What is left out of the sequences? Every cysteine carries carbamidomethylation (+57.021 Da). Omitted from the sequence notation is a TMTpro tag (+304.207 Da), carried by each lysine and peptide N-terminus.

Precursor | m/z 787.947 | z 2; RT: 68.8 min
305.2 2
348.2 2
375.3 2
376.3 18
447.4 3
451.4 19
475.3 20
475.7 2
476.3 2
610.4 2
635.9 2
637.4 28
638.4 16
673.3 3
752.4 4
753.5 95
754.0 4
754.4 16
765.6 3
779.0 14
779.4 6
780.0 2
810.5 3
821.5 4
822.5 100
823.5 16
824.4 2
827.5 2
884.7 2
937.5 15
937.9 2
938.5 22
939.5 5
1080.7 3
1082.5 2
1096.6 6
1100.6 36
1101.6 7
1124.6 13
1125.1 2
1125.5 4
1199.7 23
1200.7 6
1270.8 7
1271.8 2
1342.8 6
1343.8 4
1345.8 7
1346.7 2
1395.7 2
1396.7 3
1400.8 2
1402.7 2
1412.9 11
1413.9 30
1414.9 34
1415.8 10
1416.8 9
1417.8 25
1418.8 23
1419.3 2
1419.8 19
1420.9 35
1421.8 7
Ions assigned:
348.2 a1
376.3 b1
451.4 y1
753.5 y4
779.0 prec-H2O 2+
822.5 b5
823.5 b5 M+1
1096.6 a8
1124.6 b8
1199.7 y8
1200.7 y8 M+1
Potential peptides:
1. AFIDANGMK [high, 90%]
PTMs: only the fixed ones
Calculated monoisotopic mass: 1573.8783 Da
Backbone bonds with an ion: 3 of 8
Measured neutral mass: 1573.879 Da
Order taken from the database: F2-A5, N6-M8

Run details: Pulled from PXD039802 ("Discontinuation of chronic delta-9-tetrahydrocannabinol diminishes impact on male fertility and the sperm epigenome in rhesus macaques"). Organism: Macaca mulatta. Sample conditions: run type: fraction series; material: seminal fluid; mixed conditions: pre-THC, moderate THC, heavy THC and post-discontinuation samples plus pooled reference. The peptides come from proteins digested with trypsin. Note that the instrument was Orbitrap Fusion. Low-resolution MS/MS; allow 0.5 m/z on fragment masses.